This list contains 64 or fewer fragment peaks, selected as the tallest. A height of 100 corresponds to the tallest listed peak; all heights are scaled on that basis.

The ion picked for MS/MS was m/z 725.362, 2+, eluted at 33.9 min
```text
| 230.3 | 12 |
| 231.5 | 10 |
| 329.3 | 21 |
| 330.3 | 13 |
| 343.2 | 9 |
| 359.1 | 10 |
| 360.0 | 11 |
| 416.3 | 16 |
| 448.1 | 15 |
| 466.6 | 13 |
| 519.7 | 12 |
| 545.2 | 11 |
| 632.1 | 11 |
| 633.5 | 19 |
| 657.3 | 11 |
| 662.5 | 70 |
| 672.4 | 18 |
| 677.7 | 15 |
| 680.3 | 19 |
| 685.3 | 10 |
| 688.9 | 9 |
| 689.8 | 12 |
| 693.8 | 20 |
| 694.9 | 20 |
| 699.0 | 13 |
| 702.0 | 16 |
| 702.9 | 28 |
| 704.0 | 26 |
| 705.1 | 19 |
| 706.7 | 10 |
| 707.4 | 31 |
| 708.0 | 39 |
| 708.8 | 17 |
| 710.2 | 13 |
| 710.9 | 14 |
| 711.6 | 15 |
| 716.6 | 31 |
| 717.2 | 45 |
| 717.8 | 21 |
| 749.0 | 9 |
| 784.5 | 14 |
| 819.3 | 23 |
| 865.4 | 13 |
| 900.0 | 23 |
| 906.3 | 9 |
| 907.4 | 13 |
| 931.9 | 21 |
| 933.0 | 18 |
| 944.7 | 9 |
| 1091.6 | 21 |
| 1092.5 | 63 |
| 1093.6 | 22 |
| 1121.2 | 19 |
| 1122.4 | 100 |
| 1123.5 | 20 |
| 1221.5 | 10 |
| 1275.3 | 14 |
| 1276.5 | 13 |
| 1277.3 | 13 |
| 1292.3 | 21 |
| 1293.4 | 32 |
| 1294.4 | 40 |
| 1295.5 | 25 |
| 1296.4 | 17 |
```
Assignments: 359.1 (y3 +PSR) | 906.3 (y7) | 329.3 (b1 +[+229.1629]-V) | 416.3 (b2 +S) | 1091.6 (b7) | 716.6 (precursor-H2O 2+)
Best hit: [+229.1629]-VSQC[+57.0215]NLC[+57.0215]PSR (confidence 90%)
Chemical formula: C55[13C]4H101N18[15N]O19S2; Protein: SPATS2-like protein (Spats2l, Q91WJ7); Measured neutral mass: 1448.709 Da

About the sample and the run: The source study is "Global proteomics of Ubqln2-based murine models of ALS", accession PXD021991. The study covers Homo sapiens and Mus musculus. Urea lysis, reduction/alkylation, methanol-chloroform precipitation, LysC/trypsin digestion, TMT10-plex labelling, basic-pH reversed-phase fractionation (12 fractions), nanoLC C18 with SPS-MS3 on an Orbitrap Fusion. Sample details: material: hippocampus; tmt channels: Ubqln2 knockout and wild type littermates mixed; method: TMT10-plex SPS-MS3, Orbitrap Fusion; fraction: 3. Digestion was done with trypsin. Fragmentation was done with CID. The fragment scans are low resolution (about ±0.5 m/z).